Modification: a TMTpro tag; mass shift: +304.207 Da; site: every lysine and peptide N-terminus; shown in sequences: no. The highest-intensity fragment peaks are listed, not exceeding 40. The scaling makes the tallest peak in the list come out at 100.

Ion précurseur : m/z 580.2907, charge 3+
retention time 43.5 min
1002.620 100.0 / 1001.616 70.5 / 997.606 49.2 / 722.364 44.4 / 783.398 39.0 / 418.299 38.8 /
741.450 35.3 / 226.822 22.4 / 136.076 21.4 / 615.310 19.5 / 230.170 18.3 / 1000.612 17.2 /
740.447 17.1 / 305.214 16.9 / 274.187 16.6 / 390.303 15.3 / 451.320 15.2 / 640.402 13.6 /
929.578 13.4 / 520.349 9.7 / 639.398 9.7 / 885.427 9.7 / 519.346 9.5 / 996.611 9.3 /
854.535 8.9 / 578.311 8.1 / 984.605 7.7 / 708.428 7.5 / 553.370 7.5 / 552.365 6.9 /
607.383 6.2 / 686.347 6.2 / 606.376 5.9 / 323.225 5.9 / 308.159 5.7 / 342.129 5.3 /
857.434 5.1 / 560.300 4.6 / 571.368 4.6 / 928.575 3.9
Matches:
- SADSGYAPAPEDVR (firm, 99%)
PTMs: only the fixed ones | Formula: C68[13C]7H116N18[15N]2O27 | Monoisotopic mass: 1737.8494 Da | Explained intensity: 28% | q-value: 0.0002 | Stretches of unproven order: S1-D3, S4-G5, P10-D12, V13-R14
Fragment matches:
1002.620 100.0 = unknown / 1001.616 70.5 = unknown / 997.606 49.2 = unknown / 722.364 44.4 = b5+ / 783.398 39.0 = y7+ / 418.299 38.8 = unknown /
741.450 35.3 = unknown / 226.822 22.4 = unknown / 136.076 21.4 = immonium Y / 615.310 19.5 = y5+ / 230.170 18.3 = unknown / 1000.612 17.2 = unknown /
740.447 17.1 = unknown / 305.214 16.9 = intact tag / 274.187 16.6 = y2+ / 390.303 15.3 = unknown / 451.320 15.2 = unknown / 640.402 13.6 = unknown /
929.578 13.4 = unknown / 520.349 9.7 = unknown / 639.398 9.7 = unknown / 885.427 9.7 = b6+ / 519.346 9.5 = unknown / 996.611 9.3 = unknown /
854.535 8.9 = unknown / 578.311 8.1 = b3+ / 984.605 7.7 = unknown / 708.428 7.5 = unknown / 553.370 7.5 = unknown / 552.365 6.9 = unknown /
607.383 6.2 = unknown / 686.347 6.2 = y6+ / 606.376 5.9 = unknown / 323.225 5.9 = unknown / 308.159 5.7 = y5++ / 342.129 5.3 = int PED /
857.434 5.1 = a6+ / 560.300 4.6 = b3-H2O+ / 571.368 4.6 = unknown / 928.575 3.9 = unknown

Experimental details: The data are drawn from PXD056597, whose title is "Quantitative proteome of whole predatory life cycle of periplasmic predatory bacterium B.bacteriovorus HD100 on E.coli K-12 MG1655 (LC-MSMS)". Sample species: Bdellovibrio bacteriovorus HD100. Conditions of this sample: strain: HD100 and K-12 MG1655; material: cell pellet; genotype: wild type; medium: Ca/HEPES buffer. Digestion: trypsin. What were the spectra measured on? Orbitrap Fusion Lumos.